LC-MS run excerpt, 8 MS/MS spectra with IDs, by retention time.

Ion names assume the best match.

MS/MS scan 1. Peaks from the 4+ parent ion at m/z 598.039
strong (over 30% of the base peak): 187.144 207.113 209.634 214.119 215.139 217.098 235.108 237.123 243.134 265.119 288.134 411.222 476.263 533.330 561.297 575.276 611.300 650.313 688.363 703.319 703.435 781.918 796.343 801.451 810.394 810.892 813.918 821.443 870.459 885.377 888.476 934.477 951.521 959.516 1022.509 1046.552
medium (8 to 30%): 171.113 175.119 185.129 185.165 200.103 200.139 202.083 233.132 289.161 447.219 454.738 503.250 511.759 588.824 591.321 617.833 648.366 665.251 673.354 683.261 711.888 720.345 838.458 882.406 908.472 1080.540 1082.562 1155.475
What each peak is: 175.119 = y1 | 289.161 = y2 | 611.300 = y5 | 821.443 = y7 | 411.222 = y7²⁺ | 908.472 = y8 | 454.738 = y8²⁺ | 1022.509 = y9 | 511.759 = y9²⁺ | 561.297 = y10²⁺ | 617.833 = y11²⁺ | 683.261 = b6 | 796.343 = b7 | 1155.475 = b10 | 503.250 = y9-NH3²⁺ | 673.354 = y12-NH3²⁺ | 665.251 = b6-H2O
Ranking:
1. ESEHAELC[Carbamidomethyl]AQLVNSPLNAHNR - very strong, 99%

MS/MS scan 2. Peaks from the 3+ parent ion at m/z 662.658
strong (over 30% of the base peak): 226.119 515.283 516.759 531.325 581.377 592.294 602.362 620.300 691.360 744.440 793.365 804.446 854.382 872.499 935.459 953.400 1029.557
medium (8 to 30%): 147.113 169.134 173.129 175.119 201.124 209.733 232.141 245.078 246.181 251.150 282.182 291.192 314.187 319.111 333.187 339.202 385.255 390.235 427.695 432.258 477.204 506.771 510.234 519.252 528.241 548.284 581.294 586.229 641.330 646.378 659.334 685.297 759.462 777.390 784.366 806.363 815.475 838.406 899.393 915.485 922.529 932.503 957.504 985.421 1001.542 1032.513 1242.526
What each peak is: 175.119 = y1 | 385.255 = y3 | 581.377 = y5 | 291.192 = y5²⁺ | 744.440 = y6 | 815.475 = y7 | 872.499 = y8 | 1001.542 = y9 | 251.150 = b2 | 854.382 = b9 | 427.695 = b9²⁺ | 985.421 = b10 | 1242.526 = b13
Ranking:
1. HLAGMASEGMEGAYPVPLR - very strong, 99%
Probable second peptide in the scan: FMLHYNM[Oxidation]PPFATGETGR (3+, m/z 662.31): 232.141 = y2 | 333.187 = y3 | 519.252 = y5 | 620.300 = y6 | 806.363 = b6 | 838.406 = y8 | 935.459 = y9 | 953.400 = b7 | 1032.513 = y10

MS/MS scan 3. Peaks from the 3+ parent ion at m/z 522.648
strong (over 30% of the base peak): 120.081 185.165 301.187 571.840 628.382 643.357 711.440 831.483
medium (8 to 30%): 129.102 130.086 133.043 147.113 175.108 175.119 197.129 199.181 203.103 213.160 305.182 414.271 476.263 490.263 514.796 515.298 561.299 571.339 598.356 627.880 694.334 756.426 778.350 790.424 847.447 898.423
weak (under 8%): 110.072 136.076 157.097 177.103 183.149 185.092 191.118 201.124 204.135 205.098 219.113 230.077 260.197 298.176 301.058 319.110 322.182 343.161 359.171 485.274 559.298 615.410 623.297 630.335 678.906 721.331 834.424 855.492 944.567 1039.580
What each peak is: 147.113 = y1 | 204.135 = y2 | 301.187 = y3 | 414.271 = y4 | 756.426 = y7 | 855.492 = y8 | 485.274 = b5 | 598.356 = b6 | 711.440 = b7 | 1039.580 = b10 | 129.102 = y1-H2O | 130.086 = y1-NH3 | 343.161 = internal DNL
Ranking:
1. KPTGTLLVDNLLPGK - very strong, 99%

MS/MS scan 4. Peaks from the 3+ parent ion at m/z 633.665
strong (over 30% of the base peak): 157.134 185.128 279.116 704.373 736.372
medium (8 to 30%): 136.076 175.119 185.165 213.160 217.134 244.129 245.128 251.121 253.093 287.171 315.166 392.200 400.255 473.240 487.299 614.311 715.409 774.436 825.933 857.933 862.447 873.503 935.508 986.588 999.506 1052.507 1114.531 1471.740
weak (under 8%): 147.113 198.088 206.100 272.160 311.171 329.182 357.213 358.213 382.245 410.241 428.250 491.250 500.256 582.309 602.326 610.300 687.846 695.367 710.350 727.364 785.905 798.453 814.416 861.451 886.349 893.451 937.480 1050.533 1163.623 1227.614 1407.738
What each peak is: 175.119 = y1 | 487.299 = y4 | 602.326 = y5 | 715.409 = y6 | 358.213 = y6²⁺ | 862.447 = y7 | 999.506 = y8 | 500.256 = y8²⁺ | 1114.531 = y9 | 1227.614 = y10 | 614.311 = y10²⁺ | 687.846 = y11²⁺ | 1471.740 = y12 | 736.372 = y12²⁺ | 785.905 = y13²⁺ | 814.416 = y14²⁺ | 857.933 = y15²⁺ | 893.451 = y16²⁺ | 185.128 = b2 | 272.160 = b3 | 329.182 = b4 | 428.250 = b5 | 935.508 = y8-CH4SO | 491.250 = y8-H2O²⁺ | 1050.533 = y9-CH4SO | 1163.623 = y10-CH4SO | 582.309 = y10-CH4SO²⁺ | 1407.738 = y12-CH4SO | 704.373 = y12-CH4SO²⁺ | 727.364 = y12-H2O²⁺ | 825.933 = y15-CH4SO²⁺ | 861.451 = y16-CH4SO²⁺ | 311.171 = b4-H2O | 410.241 = b5-H2O | 157.134 = a2 | 400.255 = a5 | 217.134 = internal PF-CO | 244.129 = internal SGV | 245.128 = internal PF | 253.093 = internal DH | 315.166 = internal ASGV | 473.240 = internal PFLD | 610.300 = internal PFLDH
Ranking:
1. LASGVPFLDHM[Oxidation]LDQIAR - very strong, 99%
Probable second peptide in the scan: MFIVGEGSILAK (2+, m/z 632.85): 147.113 = y1 | 279.116 = b2 | 392.200 = b3 | 774.436 = y8 | 873.503 = y9 | 986.588 = y10

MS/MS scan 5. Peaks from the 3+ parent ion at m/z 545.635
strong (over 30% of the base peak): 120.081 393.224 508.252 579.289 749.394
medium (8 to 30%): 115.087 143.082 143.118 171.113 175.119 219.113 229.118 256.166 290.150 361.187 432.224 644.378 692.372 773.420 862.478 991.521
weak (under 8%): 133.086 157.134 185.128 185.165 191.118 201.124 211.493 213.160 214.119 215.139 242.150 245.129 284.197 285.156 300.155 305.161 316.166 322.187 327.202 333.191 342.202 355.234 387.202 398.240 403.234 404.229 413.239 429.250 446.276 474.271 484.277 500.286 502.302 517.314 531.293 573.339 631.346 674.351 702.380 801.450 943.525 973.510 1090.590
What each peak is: 175.119 = y1 | 322.187 = y2 | 393.224 = y3 | 508.252 = y4 | 579.289 = y5 | 692.372 = y6 | 749.394 = y7 | 862.478 = y8 | 991.521 = y9 | 1090.590 = y10 | 143.082 = b2 | 290.150 = b3 | 361.187 = b4 | 432.224 = b5 | 644.378 = b7 | 773.420 = b8 | 943.525 = b10 | 305.161 = y2-NH3 | 973.510 = y9-H2O | 115.087 = a2 | 333.191 = a4 | 404.229 = a5 | 143.118 = internal LG-CO | 157.134 = internal AL-CO | 171.113 = internal LG | 185.128 = internal AL | 185.165 = internal LV-CO | 191.118 = internal AF-CO | 201.124 = internal VE-CO | 213.160 = internal LV | 219.113 = internal AF | 229.118 = internal VE | 242.150 = internal GLA | 256.166 = internal AAL | 284.197 = internal ALV | 300.155 = internal ELG | 342.202 = internal LVE | 355.234 = internal AALV | 403.234 = internal FAAL | 413.239 = internal ALVE | 120.081 = imm(F)
Ranking:
1. AAFAALVELGLADAFR - very strong, 99%

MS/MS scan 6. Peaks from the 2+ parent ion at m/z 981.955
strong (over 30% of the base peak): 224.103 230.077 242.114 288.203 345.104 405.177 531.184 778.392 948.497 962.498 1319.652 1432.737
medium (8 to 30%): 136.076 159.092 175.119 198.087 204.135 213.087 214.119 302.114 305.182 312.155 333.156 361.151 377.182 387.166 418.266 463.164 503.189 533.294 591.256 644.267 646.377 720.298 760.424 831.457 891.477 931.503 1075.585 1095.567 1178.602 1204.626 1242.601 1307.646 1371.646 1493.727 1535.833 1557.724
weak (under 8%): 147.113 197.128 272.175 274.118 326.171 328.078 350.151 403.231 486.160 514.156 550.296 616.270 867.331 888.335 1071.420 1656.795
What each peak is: 147.113 = y1 | 204.135 = y2 | 305.182 = y3 | 418.266 = y4 | 533.294 = y5 | 646.377 = y6 | 760.424 = y7 | 831.457 = y8 | 962.498 = y9 | 1075.585 = y10 | 1204.626 = y11 | 1319.652 = y12 | 1432.737 = y13 | 230.077 = b2 | 345.104 = b3 | 531.184 = b4 | 644.267 = b5 | 888.335 = b7 | 328.078 = b3-NH3 | 514.156 = b4-NH3 | 503.189 = a4 | 616.270 = a5 | 159.092 = imm(W)
Ranking:
1. NDDWIDEIMANLDLTGK - very strong, 99%

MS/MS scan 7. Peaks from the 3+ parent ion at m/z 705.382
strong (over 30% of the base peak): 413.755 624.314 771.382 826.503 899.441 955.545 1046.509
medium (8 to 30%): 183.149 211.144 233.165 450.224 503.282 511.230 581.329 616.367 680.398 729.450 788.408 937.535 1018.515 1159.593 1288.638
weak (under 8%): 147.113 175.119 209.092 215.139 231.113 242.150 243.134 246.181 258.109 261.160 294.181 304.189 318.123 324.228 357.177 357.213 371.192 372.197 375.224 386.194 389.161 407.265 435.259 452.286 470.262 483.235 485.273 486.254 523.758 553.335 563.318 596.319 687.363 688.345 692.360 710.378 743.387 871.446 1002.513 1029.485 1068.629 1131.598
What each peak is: 147.113 = y1 | 246.181 = y2 | 375.224 = y3 | 503.282 = y4 | 616.367 = y5 | 729.450 = y6 | 826.503 = y7 | 413.755 = y7²⁺ | 955.545 = y8 | 1068.629 = y9 | 511.230 = b4 | 624.314 = b5 | 771.382 = b6 | 386.194 = b6²⁺ | 899.441 = b7 | 450.224 = b7²⁺ | 1046.509 = b8 | 523.758 = b8²⁺ | 1159.593 = b9 | 1288.638 = b10 | 357.213 = y3-H2O | 485.273 = y4-H2O | 486.254 = y4-NH3 | 937.535 = y8-H2O | 1029.485 = b8-NH3 | 483.235 = a4 | 596.319 = a5 | 743.387 = a6 | 871.446 = a7 | 1018.515 = a8 | 1131.598 = a9 | 183.149 = internal PL-CO | 211.144 = internal PL | 215.139 = internal IE-CO | 233.165 = internal LF-CO | 242.150 = internal LQ | 243.134 = internal IE | 258.109 = internal QE | 261.160 = internal LF | 324.228 = internal PLL | 357.177 = internal QEV | 371.192 = internal LQE | 452.286 = internal PLLQ | 470.262 = internal LQEV | 581.329 = internal PLLQE | 680.398 = internal PLLQEV
Ranking:
1. [Gln->pyro-Glu]-QVYHLFQFIEPLLQEVK - very strong, 99%

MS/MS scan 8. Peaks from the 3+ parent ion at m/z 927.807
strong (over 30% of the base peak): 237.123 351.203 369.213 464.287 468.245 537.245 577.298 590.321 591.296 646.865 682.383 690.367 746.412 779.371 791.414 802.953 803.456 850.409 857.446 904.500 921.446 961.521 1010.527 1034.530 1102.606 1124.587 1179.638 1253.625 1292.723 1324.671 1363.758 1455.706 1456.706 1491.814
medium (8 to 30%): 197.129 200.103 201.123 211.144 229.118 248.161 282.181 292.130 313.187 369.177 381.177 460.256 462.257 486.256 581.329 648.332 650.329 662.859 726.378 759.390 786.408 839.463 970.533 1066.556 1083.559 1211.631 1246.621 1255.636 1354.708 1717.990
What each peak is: 537.245 = y4 | 650.329 = y5 | 779.371 = y6 | 850.409 = y7 | 921.446 = y8 | 1034.530 = y9 | 369.213 = b4 | 1255.636 = b12 | 1354.708 = b13 | 786.408 = y7-CH4SO | 857.446 = y8-CH4SO | 970.533 = y9-CH4SO | 1246.621 = y11-H2O | 351.203 = b4-H2O
Ranking:
1. SALPSLELTDDIVYMVLAAEISM[Oxidation]QR - strong, 90%

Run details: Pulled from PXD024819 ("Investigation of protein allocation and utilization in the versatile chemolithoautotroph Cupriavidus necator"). Sample origin: Cupriavidus necator H16. Conditions of this sample: strain: H16 (DSM 428); genome: GCA_000009285.2; material: whole cells; setting: chemostat steady state; medium: minimal medium, ammonium limitation (fructose carbon source); dilution rate: 0.25 per hour. Protein cleavage by trypsin. Fragmentation by HCD; spectra measured on Q Exactive HF.